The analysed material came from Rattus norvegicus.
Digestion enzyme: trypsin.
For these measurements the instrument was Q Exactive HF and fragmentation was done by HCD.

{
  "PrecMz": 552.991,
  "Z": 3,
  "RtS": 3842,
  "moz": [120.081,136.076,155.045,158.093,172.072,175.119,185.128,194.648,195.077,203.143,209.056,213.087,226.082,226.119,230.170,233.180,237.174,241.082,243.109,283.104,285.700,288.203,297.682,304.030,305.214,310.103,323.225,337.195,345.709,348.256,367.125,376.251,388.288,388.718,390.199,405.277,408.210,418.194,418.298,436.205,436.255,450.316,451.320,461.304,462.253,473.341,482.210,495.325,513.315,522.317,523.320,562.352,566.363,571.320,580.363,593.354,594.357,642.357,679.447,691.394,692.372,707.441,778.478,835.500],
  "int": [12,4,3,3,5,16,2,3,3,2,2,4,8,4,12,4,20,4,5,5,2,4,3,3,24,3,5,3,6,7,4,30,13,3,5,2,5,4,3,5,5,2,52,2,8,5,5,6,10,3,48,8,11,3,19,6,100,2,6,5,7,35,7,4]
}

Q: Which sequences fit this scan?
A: (tmtpro)-AFAAIGEQNK(tmtpro) (confidence 85%) or (tmtpro)-AFAIAGEQNK(tmtpro) (confidence 10%)
The peaks leave doubt about the order of one residue pair.

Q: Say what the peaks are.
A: F immonium (120.08) | internal-AI (185.13) | internal-QN (243.11) | tag ion (305.21) | a_1+ (348.26) | b_1+ (376.25) | y_1+ (451.32) | a_2+ (495.33) | b_2+ (523.32) | a_3+ (566.36) | b_3+ (594.36) | b_5+ (778.48) | b_6+ (835.50)

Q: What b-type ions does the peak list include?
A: b1, b2, b3, b5 and b6.

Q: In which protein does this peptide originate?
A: RCG58531, isoform CRA_b (Lin28b, A6K6U9), residues 296 to 305.